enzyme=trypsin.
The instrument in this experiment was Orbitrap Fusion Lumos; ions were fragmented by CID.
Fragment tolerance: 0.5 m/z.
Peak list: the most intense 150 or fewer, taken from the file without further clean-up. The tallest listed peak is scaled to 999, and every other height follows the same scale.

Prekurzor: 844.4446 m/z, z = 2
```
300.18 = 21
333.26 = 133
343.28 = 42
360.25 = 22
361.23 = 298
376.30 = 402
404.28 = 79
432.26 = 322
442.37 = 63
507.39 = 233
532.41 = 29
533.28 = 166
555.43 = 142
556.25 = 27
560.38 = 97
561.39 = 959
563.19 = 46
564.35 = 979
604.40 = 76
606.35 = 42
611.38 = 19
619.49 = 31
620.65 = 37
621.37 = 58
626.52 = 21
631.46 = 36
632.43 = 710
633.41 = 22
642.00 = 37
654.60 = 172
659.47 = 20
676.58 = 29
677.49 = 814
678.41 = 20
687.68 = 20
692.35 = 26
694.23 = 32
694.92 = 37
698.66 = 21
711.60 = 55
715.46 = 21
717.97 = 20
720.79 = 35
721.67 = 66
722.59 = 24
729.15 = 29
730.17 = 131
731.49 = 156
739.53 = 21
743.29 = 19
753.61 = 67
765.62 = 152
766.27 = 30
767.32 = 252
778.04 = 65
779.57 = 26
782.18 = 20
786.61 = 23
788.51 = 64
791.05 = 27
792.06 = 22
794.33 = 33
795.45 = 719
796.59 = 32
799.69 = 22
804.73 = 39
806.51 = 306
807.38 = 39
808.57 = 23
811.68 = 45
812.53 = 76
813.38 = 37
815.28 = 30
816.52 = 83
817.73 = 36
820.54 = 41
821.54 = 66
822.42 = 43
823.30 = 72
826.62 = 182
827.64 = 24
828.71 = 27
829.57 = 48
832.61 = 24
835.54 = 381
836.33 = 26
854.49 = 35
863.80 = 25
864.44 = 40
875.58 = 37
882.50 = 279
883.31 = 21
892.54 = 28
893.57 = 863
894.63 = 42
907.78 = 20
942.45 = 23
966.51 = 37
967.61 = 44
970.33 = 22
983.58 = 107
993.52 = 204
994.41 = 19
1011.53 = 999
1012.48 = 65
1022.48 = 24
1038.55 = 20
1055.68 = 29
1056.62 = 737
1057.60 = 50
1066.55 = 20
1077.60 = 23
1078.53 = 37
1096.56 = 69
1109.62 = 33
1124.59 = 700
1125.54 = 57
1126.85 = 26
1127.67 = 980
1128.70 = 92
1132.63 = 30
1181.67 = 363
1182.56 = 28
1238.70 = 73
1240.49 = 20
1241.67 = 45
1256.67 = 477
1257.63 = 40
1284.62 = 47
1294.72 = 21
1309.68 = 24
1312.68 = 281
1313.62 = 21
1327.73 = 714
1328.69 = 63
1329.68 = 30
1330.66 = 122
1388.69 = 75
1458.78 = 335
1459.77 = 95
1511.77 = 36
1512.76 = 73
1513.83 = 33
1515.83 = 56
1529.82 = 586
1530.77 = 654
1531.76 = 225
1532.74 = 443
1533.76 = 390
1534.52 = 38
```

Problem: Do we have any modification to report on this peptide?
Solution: Yes. What should be reported: a TMT 6/10/11-plex tag on the N-terminus and a TMT 6/10/11-plex tag on K11.

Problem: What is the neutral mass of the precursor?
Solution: 1686.875 Da, calculated as (m/z − 1.00728) × 2.

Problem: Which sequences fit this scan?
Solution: [TMT6plex]-MAEAYSEIGMK[TMT6plex] - 0.99

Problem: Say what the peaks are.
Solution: 1011.53: b7; 1127.67: y8; 564.35: y3; 561.39: b3; 893.57: y6; 677.49: y4; 1056.62: y7; 795.45: b5; 1327.73: y10; 632.43: b4; 1124.59: b8; 1256.67: y9; 376.30: y1; 835.54: parent-H2O(2+); 1181.67: b9; 432.26: b2; 806.51: y5; 361.23: b1; 1312.68: b10; 882.50: b6; 507.39: y2; 993.52: b7-H2O; 533.28: a3; 555.43: y8-H2O(2+); 333.26: a1; 983.58: a7; 1128.70: y8+i; 404.28: a2; 604.40: a4; 1238.70: y9-H2O; 1012.48: b7+i; 788.51: y5-H2O; 1328.69: y10+i; 1125.54: b8+i; 1057.60: y7+i; 894.63: y6+i; 1257.63: y9+i; 864.44: b6-H2O; 807.38: y5+i; 875.58: y6-H2O; 1109.62: y8-H2O; 796.59: b5+i; 1182.56: b9+i; 1309.68: y10-H2O; 633.41: b4+i; 1313.62: b10+i; 883.31: b6+i; 1294.72: b10-H2O; 659.47: y4-H2O; 1038.55: y7-H2O; 678.41: y4+i; 994.41: b7-H2O+i

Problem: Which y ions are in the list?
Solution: y1, y2, y3, y4, y5, y6, y7, y8, y9 and y10.

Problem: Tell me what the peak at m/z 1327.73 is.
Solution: The signal at m/z 1327.73 is annotated y10: the last 10 residues (AEAYSEIGMK), charge 1+.